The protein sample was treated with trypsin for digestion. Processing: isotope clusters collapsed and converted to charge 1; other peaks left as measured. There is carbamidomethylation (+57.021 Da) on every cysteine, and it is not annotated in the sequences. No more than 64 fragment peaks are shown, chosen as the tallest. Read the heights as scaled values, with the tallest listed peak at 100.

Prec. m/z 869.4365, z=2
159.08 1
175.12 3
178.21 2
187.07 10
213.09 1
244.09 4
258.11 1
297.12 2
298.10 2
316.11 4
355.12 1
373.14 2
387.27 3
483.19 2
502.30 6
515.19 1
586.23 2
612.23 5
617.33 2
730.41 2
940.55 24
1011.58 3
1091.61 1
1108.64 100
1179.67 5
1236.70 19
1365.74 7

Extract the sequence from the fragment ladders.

Precursor: m/z 869.4365; charge: 2+; neutral mass: 1736.858 Da.

With water plus a proton (19.018) as the starting point, the y ladder from the C-terminus reads:
y1 175.12: +156.10 = R
y3 387.27: +212.15 = a gap, perhaps L/I + V
y4 502.30: +115.03 = D
y5 617.33: +115.03 = D
y6 730.41: +113.08 = L/I
y8 940.55: +210.14 = a gap, perhaps L/I + P
y9 1011.58: +71.03 = A
y10 1108.64: +97.06 = P
y11 1179.67: +71.03 = A
y12 1236.70: +57.03 = G
y13 1365.74: +129.04 = E
The whole peptide (MH+) lies 372.13 above the last y ion, matching an open gap

Series: b; read from: N-terminus; start: a proton (1.007):
b ion 187.07: +186.06 = a gap, perhaps W, or A + D, or E + G
b ion 244.09: +57.02 = G
b ion 373.14: +129.05 = E

Partial sequence: <gap 186.06>GEEGAPA<gap 210.14>LDD<gap 212.15>R. Read L as L or I.

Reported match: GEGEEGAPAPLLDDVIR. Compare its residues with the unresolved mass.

- GE: calculated 186.064, observed 186.06
- PL: calculated 210.137, observed 210.14
- VI: calculated 212.152, observed 212.15
The peptide's calculated mass is 1736.858 Da.

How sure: confident
Labelled peaks: 1108.64: y10 | 940.55: y8 | 1236.70: y12 | 187.07: b2 | 1365.74: y13 | 502.30: y4 | 612.23: b7-H2O | 1179.67: y11 | 244.09: b3 | 316.11: EGE internal | 1011.58: y9 | 175.12: y1 | 387.27: y3 | 298.10: EGE-H2O internal | 373.14: b4 | 730.41: y6 | 617.33: y5 | 258.11: EGA internal | 355.12: b4-H2O | 159.08: a2 | 1091.61: y10-NH3